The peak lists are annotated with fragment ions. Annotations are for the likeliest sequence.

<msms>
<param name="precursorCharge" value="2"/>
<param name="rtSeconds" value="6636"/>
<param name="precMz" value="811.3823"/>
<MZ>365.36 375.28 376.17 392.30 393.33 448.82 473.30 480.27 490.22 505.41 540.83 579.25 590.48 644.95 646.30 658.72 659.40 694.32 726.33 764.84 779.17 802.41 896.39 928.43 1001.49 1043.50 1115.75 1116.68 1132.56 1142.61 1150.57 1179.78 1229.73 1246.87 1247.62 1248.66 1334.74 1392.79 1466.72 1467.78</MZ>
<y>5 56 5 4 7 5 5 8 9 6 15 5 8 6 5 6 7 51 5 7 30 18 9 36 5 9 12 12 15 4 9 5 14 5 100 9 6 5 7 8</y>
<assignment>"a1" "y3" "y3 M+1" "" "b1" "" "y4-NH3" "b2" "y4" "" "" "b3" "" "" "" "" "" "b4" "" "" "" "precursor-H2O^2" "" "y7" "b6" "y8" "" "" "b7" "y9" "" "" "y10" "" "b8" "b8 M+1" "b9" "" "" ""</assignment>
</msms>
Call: (+229.16)-YSVDC(+57.02)FMN(+0.98)SLR
Confidence in the match: 99%
Modifications: a TMT 6/10/11-plex tag on the N-terminus, carbamidomethylation on C5 and deamidation on N8
Theoretical neutral mass: 1620.7479 Da
Bonds covered: 8 of 10
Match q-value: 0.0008
Source protein: Narbonolide/10-deoxymethynolide synthase PikA1 (PAPYR_8948, A0ABQ8U9J5)
Position in protein: 6906-6916
Species: Paratrimastix pyriformis
Neutral mass: 1620.750 Da
Residues the ladder does not order: C5-F6, L10-R11

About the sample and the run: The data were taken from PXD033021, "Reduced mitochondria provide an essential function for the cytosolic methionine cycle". Sample from Paratrimastix pyriformis. Digestion: trypsin. The instrument in this experiment was Orbitrap Fusion; ions were fragmented by CID. Low-resolution MS/MS; allow 0.5 m/z on fragment masses.